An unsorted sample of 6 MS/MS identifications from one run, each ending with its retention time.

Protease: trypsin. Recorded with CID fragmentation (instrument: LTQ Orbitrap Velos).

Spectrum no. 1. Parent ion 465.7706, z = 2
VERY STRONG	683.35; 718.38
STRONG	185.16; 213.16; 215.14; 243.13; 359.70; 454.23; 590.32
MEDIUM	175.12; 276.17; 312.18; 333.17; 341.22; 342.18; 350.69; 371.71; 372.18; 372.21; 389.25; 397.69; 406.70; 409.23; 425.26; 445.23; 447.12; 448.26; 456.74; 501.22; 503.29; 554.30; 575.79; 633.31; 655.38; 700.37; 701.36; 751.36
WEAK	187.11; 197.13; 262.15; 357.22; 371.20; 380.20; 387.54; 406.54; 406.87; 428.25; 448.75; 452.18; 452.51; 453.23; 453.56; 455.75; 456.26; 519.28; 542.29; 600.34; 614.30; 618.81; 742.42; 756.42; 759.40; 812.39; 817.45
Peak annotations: 175.12 (y1); 276.17 (y2); 389.25 (y3); 503.29 (y4); 590.32 (y5); 718.38 (y6); 359.70 (y6++); 817.45 (y7); 409.23 (y7++); 213.16 (b2); 341.22 (b3); 428.25 (b4); 542.29 (b5); 655.38 (b6); 756.42 (b7); 700.37 (y6-H2O); 350.69 (y6-H2O++); 185.16 (a2); 197.13 (internal-LT-H2O); 215.14 (internal-LT)
Hits:
#1 IVQSNLTR, probability 99%
Elution time: 33.0 minutes

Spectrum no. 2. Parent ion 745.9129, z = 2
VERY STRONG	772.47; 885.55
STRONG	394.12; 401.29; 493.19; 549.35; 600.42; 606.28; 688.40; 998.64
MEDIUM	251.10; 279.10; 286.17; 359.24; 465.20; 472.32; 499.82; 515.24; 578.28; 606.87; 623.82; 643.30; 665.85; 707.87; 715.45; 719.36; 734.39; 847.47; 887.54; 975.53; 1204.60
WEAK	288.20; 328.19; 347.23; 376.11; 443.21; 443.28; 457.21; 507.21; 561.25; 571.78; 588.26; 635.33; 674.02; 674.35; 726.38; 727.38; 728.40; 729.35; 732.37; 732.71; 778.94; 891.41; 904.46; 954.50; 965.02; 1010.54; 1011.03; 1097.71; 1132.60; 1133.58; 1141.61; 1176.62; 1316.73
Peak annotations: 288.20 (y2); 359.24 (y3); 472.32 (y4); 600.42 (y5); 715.45 (y6); 772.47 (y7); 885.55 (y8); 443.28 (y8++); 998.64 (y9); 499.82 (y9++); 1097.71 (y10); 549.35 (y10++); 606.87 (y11++); 688.40 (y12++); 279.10 (b2); 394.12 (b3); 493.19 (b4); 606.28 (b5); 719.36 (b6); 891.41 (b8); 1132.60 (b10); 376.11 (b3-H2O); 588.26 (b5-H2O); 251.10 (a2); 465.20 (a4); 578.28 (a5); 328.19 (internal-DVL)
Hits:
#1 DYDVLIGDKLALR, probability 99%
Elution time: 75.9 minutes

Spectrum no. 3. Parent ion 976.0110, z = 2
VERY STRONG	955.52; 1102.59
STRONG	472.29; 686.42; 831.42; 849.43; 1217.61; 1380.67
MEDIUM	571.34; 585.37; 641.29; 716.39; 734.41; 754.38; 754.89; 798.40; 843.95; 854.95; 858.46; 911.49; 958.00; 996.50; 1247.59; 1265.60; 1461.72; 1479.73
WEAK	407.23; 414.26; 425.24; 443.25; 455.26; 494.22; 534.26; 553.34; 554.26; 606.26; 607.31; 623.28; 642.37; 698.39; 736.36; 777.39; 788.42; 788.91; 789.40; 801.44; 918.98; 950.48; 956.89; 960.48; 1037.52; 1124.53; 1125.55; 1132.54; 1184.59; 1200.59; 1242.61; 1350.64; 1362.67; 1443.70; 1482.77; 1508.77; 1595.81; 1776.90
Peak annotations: 472.29 (y4); 585.37 (y5); 686.42 (y6); 801.44 (y7); 858.46 (y8); 955.52 (y9); 1102.59 (y10); 1217.61 (y11); 1380.67 (y12); 1508.77 (y13); 754.89 (y13++); 1595.81 (y14); 798.40 (y14++); 854.95 (y15++); 911.49 (y16++); 443.25 (b4); 571.34 (b5); 734.41 (b6); 849.43 (b7); 996.50 (b8); 1265.60 (b11); 1479.73 (b13); 1776.90 (b16); 455.26 (y4-NH3); 1200.59 (y11-NH3); 1362.67 (y12-H2O); 789.40 (y14-H2O++); 425.24 (b4-H2O); 553.34 (b5-H2O); 716.39 (b6-H2O); 831.42 (b7-H2O); 1247.59 (b11-H2O); 1461.72 (b13-H2O); 494.22 (internal-SKYD); 554.26 (internal-KYDF)
Hits:
#1 ELLSKYDFPGDTIPVTR, probability 99%
Elution time: 71.5 minutes

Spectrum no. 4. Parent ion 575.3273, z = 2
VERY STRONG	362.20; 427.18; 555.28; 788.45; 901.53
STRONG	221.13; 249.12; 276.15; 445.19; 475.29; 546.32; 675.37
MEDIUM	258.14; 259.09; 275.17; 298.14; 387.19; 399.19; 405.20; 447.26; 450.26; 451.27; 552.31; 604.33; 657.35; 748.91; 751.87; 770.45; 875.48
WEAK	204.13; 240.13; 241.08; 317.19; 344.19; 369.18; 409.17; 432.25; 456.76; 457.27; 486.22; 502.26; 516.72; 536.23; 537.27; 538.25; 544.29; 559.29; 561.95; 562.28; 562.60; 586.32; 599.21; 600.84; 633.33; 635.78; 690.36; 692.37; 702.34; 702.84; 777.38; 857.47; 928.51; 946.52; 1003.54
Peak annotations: 204.13 (y2); 275.17 (y3); 546.32 (y6); 901.53 (y9); 451.27 (y9++); 249.12 (b2); 362.20 (b3); 475.29 (b4); 604.33 (b5); 675.37 (b6); 788.45 (b7); 875.48 (b8); 946.52 (b9); 1003.54 (b10); 258.14 (y3-NH3); 344.19 (b3-H2O); 457.27 (b4-H2O); 586.32 (b5-H2O); 657.35 (b6-H2O); 770.45 (b7-H2O); 857.47 (b8-H2O); 928.51 (b9-H2O); 221.13 (a2)
Hits:
#1 TFILEAISAGK, probability 99%
Elution time: 77.1 minutes

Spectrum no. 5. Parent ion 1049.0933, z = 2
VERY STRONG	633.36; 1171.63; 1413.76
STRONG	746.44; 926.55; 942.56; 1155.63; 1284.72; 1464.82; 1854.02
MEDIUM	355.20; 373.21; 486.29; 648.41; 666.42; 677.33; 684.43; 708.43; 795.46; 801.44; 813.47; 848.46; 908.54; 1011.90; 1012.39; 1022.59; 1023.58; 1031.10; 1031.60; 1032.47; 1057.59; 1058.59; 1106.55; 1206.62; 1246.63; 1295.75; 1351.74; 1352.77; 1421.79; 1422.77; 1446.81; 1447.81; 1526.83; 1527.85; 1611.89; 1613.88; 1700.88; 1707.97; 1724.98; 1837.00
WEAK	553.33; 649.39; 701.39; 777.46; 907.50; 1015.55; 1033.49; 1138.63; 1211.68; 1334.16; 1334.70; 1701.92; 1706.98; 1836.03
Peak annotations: 373.21 (y3); 486.29 (y4); 633.36 (y5); 746.44 (y6); 942.56 (y8); 1057.59 (y9); 1171.63 (y10); 1284.72 (y11); 1413.76 (y12); 1526.83 (y13); 1613.88 (y14); 907.50 (y16++); 684.43 (b7); 813.47 (b8); 926.55 (b9); 1155.63 (b11); 1351.74 (b13); 1464.82 (b14); 1611.89 (b15); 1724.98 (b16); 1854.02 (b17); 355.20 (y3-H2O); 553.33 (b6-H2O); 666.42 (b7-H2O); 795.46 (b8-H2O); 908.54 (b9-H2O); 1022.59 (b10-H2O); 1446.81 (b14-H2O); 1447.81 (b14-NH3); 1706.98 (b16-H2O); 1836.03 (b17-H2O); 1837.00 (b17-NH3); 1058.59 (y9 M+1); 1527.85 (y13 M+1); 1707.97 (b16-H2O M+1)
Hits:
#1 GLLLSSIELNDPVIFLEPK, probability 99%
Elution time: 111.6 minutes

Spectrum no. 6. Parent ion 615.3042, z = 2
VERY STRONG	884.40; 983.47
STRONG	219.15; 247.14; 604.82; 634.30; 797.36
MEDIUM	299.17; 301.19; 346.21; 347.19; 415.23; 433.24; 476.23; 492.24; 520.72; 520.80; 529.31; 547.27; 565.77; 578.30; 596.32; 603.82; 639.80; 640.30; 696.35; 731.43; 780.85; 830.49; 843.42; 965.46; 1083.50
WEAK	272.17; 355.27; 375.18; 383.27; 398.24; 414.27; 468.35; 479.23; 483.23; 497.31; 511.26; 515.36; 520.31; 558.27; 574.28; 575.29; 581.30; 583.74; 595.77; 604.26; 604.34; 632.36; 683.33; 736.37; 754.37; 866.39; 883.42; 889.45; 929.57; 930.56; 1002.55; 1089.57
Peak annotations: 347.19 (y3); 476.23 (y4); 547.27 (y5); 634.30 (y6); 797.36 (y7); 884.40 (y8); 983.47 (y9); 492.24 (y9++); 565.77 (y10++); 247.14 (b2); 346.21 (b3); 433.24 (b4); 683.33 (b6); 754.37 (b7); 883.42 (b8); 1083.50 (b10); 866.39 (y8-H2O); 965.46 (y9-H2O); 483.23 (y9-H2O++); 415.23 (b4-H2O); 578.30 (b5-H2O); 736.37 (b7-H2O); 219.15 (a2)
Hits:
#1 VFVSYSAEAEK, probability 99%
Elution time: 48.4 minutes